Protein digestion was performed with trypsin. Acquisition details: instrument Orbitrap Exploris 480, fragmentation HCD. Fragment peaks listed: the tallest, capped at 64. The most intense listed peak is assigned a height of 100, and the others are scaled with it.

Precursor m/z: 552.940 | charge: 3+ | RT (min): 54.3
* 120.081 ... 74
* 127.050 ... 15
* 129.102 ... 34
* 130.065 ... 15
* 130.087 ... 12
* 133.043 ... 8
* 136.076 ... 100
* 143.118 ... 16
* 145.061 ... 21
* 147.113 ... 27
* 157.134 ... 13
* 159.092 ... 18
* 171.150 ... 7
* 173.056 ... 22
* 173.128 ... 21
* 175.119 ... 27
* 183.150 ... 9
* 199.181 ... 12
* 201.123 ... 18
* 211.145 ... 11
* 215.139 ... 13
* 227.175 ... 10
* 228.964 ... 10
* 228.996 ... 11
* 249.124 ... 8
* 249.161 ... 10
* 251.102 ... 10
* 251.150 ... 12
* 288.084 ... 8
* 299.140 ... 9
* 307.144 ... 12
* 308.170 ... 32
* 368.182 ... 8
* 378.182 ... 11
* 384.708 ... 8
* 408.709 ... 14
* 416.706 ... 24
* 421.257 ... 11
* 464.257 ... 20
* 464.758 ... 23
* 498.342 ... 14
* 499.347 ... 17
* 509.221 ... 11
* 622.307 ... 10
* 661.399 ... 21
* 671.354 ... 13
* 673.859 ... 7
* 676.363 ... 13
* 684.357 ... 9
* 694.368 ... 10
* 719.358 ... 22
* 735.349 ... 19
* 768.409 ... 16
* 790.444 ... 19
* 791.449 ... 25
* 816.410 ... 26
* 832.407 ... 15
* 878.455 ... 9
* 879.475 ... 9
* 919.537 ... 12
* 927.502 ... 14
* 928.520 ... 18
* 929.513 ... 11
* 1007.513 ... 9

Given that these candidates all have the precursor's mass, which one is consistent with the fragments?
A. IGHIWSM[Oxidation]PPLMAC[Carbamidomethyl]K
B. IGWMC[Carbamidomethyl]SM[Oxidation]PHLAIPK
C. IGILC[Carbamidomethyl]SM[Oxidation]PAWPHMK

A
b and y ions matched to peaks: 11 for A, 1 for B and 1 for C.

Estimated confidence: 0.98
Annotation:
129.102,y1-H2O
130.087,y1-NH3
133.043,C(cam) immonium
143.118,a2
147.113,y1
159.092,W immonium
307.144,y2
308.170,b3
378.182,y3
408.709,y7++
421.257,b4
509.221,y4
622.307,y5
676.363,b6-H2O
694.368,b6
719.358,y6
816.410,y7